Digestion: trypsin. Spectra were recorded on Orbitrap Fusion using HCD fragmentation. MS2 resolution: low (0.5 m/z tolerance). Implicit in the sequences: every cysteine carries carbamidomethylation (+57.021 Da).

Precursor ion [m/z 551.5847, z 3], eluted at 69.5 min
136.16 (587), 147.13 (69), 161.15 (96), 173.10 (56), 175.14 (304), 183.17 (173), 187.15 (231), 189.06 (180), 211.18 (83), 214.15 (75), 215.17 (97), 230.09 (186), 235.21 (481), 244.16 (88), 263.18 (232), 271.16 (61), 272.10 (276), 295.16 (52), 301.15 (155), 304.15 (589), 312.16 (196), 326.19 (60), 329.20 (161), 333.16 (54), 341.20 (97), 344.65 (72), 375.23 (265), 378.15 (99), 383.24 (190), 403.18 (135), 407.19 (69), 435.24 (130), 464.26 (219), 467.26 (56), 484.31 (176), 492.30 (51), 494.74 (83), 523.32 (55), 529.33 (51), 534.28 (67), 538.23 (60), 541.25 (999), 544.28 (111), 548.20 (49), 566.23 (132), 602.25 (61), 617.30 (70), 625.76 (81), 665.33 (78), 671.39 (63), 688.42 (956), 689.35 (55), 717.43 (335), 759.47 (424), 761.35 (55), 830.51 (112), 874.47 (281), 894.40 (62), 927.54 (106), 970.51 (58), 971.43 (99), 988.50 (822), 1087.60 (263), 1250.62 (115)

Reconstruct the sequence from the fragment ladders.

Precursor (3+) at m/z 551.5847: neutral mass 1651.732 Da.

y ladder, read from the C-terminal end, beginning with water plus a proton (19.018):
y1 175.14: +156.12 = R
y2 312.16: +137.02 = H
y3 383.24: +71.08 = A
y4 484.31: +101.07 = T
y5 541.25: +56.94 = G
y6 688.42: +147.17 = F
y7 759.47: +71.05 = A
y8 874.47: +115.00 = D
y9 988.50: +114.03 = N
y10 1087.60: +99.10 = V
y11 1250.62: +163.02 = Y
How far from the last y ion to MH+? 402.12 = residues not identified by this step

The b ions, taken from the N-terminus, build up from a proton (1.007):
b2 189.06: +188.05 = possibly G + M, or S + T (order not shown)
b3 304.15: +115.09 = D
b4 403.18: +99.03 = V
b5 566.23: +163.05 = Y
b6 665.33: +99.10 = V
b8 894.40: +229.07 = possibly D + N, or K/Q + T (order not shown)

From these steps alone: [gap 188.05]DVYVNDAFGTAHR.

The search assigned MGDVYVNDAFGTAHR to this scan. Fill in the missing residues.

The gap of 188.05 is MG, calculated 188.062.
Peptide mass: 1651.741 Da (calculated).

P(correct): 0.99
Fragment matches: 175.14 = y1, 312.16 = y2, 383.24 = y3, 484.31 = y4, 541.25 = y5, 271.16 = y5++, 688.42 = y6, 344.65 = y6++, 759.47 = y7, 874.47 = y8, 988.50 = y9, 494.74 = y9++, 1087.60 = y10, 544.28 = y10++, 1250.62 = y11, 625.76 = y11++, 189.06 = b2, 304.15 = b3, 403.18 = b4, 566.23 = b5, 665.33 = b6, 333.16 = b6++, 894.40 = b8, 295.16 = y2-NH3, 467.26 = y4-NH3, 523.32 = y5-H2O, 970.51 = y9-H2O, 971.43 = y9-NH3, 161.15 = a2, 375.23 = a4, 538.23 = a5, 136.16 = imm Y, 689.35 = y6 isotope